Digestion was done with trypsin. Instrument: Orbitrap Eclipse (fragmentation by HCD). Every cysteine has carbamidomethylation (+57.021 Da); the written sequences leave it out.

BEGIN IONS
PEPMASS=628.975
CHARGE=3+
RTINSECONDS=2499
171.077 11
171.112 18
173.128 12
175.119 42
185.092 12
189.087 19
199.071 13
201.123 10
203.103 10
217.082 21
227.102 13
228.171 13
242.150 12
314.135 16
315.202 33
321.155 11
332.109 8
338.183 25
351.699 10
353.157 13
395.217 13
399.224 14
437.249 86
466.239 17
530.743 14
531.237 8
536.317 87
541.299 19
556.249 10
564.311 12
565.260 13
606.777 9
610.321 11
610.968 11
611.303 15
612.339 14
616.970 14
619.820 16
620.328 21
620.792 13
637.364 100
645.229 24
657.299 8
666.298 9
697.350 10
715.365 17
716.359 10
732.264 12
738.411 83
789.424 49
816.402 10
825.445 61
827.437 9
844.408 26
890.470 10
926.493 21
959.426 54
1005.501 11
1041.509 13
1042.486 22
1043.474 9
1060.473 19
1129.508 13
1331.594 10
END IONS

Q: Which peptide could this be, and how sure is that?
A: KVSPESSEDTSTTVVYR
Assignment confidence: firm

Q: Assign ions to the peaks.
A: 175.119 -> y1+ +R; 338.183 -> y2+ +Y; 437.249 -> y3+ +V; 536.317 -> y4+ +V; 637.364 -> y5+ +T; 738.411 -> y6+ +T; 825.445 -> y7+ +S; 926.493 -> y8+ +T; 1041.509 -> y9+ +D; 228.171 -> b2+ +KV; 315.202 -> b3+ +S; 541.299 -> b5+ +PE; 715.365 -> b7+ +SS; 844.408 -> b8+ +E; 959.426 -> b9+ +D; 1060.473 -> b10+ +T; 530.743 -> b10++; 321.155 -> y2-NH3+; 620.792 -> y11-NH3++; 610.321 -> b6-H2O+; 611.303 -> b6-NH3+; 697.350 -> b7-H2O+; 1129.508 -> b11-H2O+; 565.260 -> b11-H2O++; 1331.594 -> b13-H2O+; 666.298 -> b13-H2O++; 171.077 -> internal TS-H2O; 173.128 -> internal TV-CO; 185.092 -> internal SP; 189.087 -> internal TS; 199.071 -> internal ES-H2O; 201.123 -> internal TV; 203.103 -> internal TT; 217.082 -> internal ES; 227.102 -> internal PE; 314.135 -> internal SPE; 332.109 -> internal SED

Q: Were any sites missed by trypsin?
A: Missed cleavage count: 1; located after K1.